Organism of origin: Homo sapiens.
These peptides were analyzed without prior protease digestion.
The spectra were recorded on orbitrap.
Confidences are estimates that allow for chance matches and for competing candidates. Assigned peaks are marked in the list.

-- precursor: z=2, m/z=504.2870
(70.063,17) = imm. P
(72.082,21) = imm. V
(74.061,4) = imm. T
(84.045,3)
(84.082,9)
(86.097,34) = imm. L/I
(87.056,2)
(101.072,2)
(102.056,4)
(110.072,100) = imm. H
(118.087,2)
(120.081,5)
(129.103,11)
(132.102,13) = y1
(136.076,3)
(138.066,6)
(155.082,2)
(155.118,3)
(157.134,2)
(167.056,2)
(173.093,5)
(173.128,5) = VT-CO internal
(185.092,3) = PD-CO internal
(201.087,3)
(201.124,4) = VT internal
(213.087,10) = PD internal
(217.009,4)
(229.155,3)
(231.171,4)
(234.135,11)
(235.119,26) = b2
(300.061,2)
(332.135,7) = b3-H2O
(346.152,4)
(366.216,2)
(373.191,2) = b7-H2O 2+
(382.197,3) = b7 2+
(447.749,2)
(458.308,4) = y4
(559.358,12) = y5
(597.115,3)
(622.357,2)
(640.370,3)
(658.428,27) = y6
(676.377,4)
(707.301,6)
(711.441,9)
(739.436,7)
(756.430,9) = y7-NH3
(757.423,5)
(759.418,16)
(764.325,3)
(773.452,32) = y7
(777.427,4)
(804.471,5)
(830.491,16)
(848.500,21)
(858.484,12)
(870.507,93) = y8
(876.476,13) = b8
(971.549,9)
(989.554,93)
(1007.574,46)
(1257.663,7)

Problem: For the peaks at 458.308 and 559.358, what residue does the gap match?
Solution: A gap of 101.050 fits threonine (T), residue mass 101.048.

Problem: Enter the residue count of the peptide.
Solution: Peptide length = 9 residues.

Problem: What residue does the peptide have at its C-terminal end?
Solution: Leucine or isoleucine [L/I].

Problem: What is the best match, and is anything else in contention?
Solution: HPDVTGRLL - confident

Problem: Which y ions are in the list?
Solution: y1, y4, y5, y6, y7 and y8.

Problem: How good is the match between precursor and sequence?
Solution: The calculated m/z is 504.2853, so the error is +3.4 ppm.

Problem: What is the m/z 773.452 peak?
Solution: That's y7 at m/z 773.452, in other words the last 7 residues (DVTGRLL), charge 1+.

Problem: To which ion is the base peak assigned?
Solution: The signal at m/z 110.072 corresponds to imm. H, namely the immonium ion of histidine.